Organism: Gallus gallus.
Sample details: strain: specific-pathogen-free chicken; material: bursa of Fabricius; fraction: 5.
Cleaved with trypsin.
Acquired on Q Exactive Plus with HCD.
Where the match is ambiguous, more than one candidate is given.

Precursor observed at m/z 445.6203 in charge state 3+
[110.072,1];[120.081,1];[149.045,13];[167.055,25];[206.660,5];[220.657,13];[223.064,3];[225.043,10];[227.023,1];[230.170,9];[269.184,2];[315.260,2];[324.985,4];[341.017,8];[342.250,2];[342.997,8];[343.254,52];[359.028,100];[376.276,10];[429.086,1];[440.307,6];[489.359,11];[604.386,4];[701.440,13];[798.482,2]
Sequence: (+229.16)-LPPPPDIK(+229.16) - very high, 99%
Mods: a TMT 6/10/11-plex tag on the N-terminus and a TMT 6/10/11-plex tag on K8
Cleavages seen: 6 of 7
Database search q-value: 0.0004
Observed mass: 1333.839 Da
Order not fixed by the main ion series: none
Annotated peaks: [(376.276, "y_1"), (489.359, "y_2"), (604.386, "y_3"), (701.440, "y_4"), (343.254, "b_1"), (440.307, "b_2"), (315.260, "a_1"), (230.170, "tag ion")]